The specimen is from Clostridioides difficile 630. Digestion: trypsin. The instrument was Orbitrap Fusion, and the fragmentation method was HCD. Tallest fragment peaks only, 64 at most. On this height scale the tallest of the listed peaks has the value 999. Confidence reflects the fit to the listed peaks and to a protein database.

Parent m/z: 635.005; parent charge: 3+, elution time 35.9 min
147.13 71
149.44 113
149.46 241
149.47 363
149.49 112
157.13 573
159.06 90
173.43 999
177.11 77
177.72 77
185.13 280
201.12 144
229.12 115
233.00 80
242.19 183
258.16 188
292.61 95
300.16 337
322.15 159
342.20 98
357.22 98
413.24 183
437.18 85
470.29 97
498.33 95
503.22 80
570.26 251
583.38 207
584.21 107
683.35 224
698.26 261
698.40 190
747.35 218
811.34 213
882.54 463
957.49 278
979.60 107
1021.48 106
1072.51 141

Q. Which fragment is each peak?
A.
- y2, 322.15
- y3, 437.18
- y4, 584.21
- y4++, 292.61
- y5, 698.26
- y6, 811.34
- y8, 1021.48
- b2, 185.13
- b3, 300.16
- b4, 413.24
- b8, 882.54
- b9, 979.60
- y2-CH4SO, 258.16
- y6-CH4SO, 747.35
- y8-CH4SO, 957.49
- y9-CH4SO, 1072.51
- a2, 157.13
- internal LDI, 342.20
- internal KLD, 357.22

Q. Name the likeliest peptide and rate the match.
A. ALDILKLDPLLNM(ox)DM(ox)R
Reliability: 0.99